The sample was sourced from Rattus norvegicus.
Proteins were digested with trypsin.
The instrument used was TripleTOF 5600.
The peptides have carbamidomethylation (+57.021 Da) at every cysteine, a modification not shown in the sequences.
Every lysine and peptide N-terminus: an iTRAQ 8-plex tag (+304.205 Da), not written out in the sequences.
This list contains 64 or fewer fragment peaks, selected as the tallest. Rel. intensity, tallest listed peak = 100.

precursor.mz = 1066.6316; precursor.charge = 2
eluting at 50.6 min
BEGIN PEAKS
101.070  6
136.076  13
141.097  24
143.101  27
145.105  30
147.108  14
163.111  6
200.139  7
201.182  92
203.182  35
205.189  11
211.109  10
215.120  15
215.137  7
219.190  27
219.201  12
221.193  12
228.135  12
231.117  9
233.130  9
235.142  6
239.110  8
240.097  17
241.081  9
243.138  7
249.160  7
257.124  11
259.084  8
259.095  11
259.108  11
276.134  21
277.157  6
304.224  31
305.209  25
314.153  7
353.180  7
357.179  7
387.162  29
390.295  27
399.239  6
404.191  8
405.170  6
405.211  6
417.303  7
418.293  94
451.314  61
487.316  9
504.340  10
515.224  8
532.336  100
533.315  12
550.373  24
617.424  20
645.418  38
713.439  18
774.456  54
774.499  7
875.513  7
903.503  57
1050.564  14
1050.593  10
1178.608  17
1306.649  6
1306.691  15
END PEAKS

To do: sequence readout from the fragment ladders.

The precursor ion at m/z 1066.6316 carries charge 2+, so its neutral mass is 2131.249 Da.

b series, N-terminal end first, starting from the mass of a proton (1.007):
b1 418.293: +417.286 = L/I with the terminal +304.21
b2 532.336: +114.043 = N
b3 645.418: +113.082 = L/I
b4 774.456: +129.038 = E
b5 903.503: +129.047 = E
b6 1050.564: +147.061 = F
b8 1306.691: +256.127 = a mass that would fit Q + Q
Taking water and the last b ion from MH+ leaves 807.55 = unidentified residues

Together the steps give LNLEEF{256.127}{807.55}, with each open stretch written as its mass. Read L as L or I.

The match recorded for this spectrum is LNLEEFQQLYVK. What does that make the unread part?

256.127 = QQ (calculated 256.117)
807.55 = LYVK[iTRAQ8plex] (calculated 807.516)
Whole peptide: calculated 2131.214 Da, measured 2131.249.

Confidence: very high
Fragment ions:
532.34  b2
418.29  b1
451.31  y1
903.50  b5
774.46  b4
645.42  b3
387.16  int EFQ-H2O
390.30  a1
305.21  whole tag
276.13  int FQ
617.42  a3
713.44  y3
1306.69  b8
1050.56  b6
136.08  imm(Y)
533.32  y6-NH3^2
257.12  int QQ
504.34  a2
404.19  int FQQ
875.51  a5
405.17  int EFQ
101.07  imm(Q)
405.21  int QLY